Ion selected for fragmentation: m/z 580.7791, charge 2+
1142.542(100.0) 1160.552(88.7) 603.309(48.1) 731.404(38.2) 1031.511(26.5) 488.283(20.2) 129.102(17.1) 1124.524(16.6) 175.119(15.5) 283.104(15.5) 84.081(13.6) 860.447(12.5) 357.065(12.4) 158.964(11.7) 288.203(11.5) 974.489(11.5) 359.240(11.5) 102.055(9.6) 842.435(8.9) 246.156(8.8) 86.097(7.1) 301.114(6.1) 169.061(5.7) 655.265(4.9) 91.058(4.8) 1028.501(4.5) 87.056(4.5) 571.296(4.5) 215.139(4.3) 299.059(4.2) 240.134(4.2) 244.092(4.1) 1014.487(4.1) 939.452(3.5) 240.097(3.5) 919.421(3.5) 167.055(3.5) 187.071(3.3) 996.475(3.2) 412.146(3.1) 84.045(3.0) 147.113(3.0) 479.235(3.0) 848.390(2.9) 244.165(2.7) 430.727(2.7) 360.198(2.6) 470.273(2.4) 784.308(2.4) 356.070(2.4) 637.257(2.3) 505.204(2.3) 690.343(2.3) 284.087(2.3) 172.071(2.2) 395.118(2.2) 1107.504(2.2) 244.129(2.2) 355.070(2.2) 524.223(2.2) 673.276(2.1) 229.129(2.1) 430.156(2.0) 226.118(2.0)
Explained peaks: 175.119 y1, 246.156 y2, 359.240 y3, 488.283 y4, 603.309 y5, 731.404 y6, 860.447 y7, 430.727 y7²⁺, 974.489 y8, 1031.511 y9, 187.071 b2, 301.114 b3, 430.156 b4, 673.276 b6, 229.129 y2-NH3, 470.273 y4-H2O, 842.435 y7-H2O, 479.235 y8-NH3²⁺, 1014.487 y9-NH3, 169.061 b2-H2O, 283.104 b3-H2O, 284.087 b3-NH3, 412.146 b4-H2O, 655.265 b6-H2O, 784.308 b7-H2O, 102.055 a1, 1160.552 precursor, 172.071 internal GN, 244.092 internal NE, 244.129 internal KD, 84.045 imm(E-H2O), 84.081 imm(K-NH3), 86.097 imm(L/I), 87.056 imm(N)
Suggested sequence: EGNEKDELAR
Confidence: near certain
Lower-ranked matches: none
Mods: none
Elemental formula: C46H77N15O20
Calculated mass: 1159.5469 Da
Cleavages seen: 9 of 9
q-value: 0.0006
Organism: Nitrososphaera viennensis
Precursor neutral mass: 1159.544 Da
Residues the ladder does not order: none

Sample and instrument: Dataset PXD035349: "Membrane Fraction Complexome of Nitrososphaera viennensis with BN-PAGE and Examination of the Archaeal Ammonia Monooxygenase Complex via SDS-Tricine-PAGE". Sample species: Nitrososphaera viennensis EN76. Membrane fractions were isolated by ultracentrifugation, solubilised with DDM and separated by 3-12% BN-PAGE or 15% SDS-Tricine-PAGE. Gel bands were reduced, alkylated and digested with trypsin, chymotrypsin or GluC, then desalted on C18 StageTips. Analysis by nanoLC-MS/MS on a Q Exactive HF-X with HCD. Sample details: strain: EN76; material: membrane fraction; medium: freshwater medium with ammonium chloride and pyruvate; setting: continuous bioreactor culture; extract: n-dodecyl-beta-D-maltoside solubilised membrane proteins, gel bands. The digestion used trypsin. Where isotope peaks gave a fragment's charge, it was converted to its singly charged m/z.